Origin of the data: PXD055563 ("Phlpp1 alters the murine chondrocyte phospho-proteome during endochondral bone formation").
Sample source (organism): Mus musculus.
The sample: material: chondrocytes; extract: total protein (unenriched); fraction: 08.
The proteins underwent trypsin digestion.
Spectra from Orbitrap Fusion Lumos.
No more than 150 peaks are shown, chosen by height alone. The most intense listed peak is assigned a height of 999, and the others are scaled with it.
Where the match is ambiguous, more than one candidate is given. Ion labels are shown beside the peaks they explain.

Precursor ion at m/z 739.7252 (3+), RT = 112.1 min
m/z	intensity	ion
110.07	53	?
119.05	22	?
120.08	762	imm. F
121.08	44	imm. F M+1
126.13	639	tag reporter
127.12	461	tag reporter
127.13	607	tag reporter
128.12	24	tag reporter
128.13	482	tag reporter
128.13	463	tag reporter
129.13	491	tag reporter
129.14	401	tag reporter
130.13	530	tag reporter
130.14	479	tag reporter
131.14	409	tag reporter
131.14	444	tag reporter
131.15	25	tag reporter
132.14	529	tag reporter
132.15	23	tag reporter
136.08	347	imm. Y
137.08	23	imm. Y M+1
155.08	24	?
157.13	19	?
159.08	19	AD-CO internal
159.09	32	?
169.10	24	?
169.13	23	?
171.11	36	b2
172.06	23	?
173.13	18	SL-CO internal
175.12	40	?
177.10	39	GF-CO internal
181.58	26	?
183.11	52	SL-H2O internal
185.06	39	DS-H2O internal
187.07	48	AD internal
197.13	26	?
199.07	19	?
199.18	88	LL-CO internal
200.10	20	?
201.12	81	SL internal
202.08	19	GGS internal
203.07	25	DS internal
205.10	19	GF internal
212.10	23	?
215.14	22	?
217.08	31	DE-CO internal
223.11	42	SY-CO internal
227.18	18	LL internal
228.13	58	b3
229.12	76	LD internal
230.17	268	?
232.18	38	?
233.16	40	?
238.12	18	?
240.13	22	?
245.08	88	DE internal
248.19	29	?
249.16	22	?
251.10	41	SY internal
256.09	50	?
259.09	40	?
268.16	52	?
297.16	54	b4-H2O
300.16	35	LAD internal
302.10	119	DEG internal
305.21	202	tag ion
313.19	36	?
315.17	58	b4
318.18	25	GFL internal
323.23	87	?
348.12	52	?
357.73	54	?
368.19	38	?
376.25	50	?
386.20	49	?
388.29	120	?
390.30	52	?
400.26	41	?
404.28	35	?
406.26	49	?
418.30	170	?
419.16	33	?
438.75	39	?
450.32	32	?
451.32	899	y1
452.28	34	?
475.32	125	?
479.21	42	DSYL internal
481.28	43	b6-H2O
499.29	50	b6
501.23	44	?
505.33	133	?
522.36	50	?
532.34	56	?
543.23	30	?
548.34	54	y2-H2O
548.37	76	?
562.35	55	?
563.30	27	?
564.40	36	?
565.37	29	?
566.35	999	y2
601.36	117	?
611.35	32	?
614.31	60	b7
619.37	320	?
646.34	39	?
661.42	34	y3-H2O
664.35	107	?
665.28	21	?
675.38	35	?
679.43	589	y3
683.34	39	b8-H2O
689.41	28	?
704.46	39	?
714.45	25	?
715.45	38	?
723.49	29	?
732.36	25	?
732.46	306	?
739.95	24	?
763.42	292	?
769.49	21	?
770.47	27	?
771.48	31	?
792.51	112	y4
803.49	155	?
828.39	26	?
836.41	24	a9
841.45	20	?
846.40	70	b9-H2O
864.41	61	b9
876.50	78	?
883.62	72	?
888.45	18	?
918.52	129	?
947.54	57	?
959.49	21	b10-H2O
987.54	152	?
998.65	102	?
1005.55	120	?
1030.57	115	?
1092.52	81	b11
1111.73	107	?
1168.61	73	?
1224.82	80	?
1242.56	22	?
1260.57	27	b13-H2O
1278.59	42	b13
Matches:
* LGGSLADSYLDEGFLLDK(tmtpro) | very likely, 95%
Precursor mass error: +0.0 ppm
From protein: T-complex protein 1 subunit beta (Cct2, P80314)
Residues: 205-222
Precursor neutral mass: 2216.154 Da
Order taken from the database: L1-G2, L5-A6, S8-Y9, L10-D11, E12-G13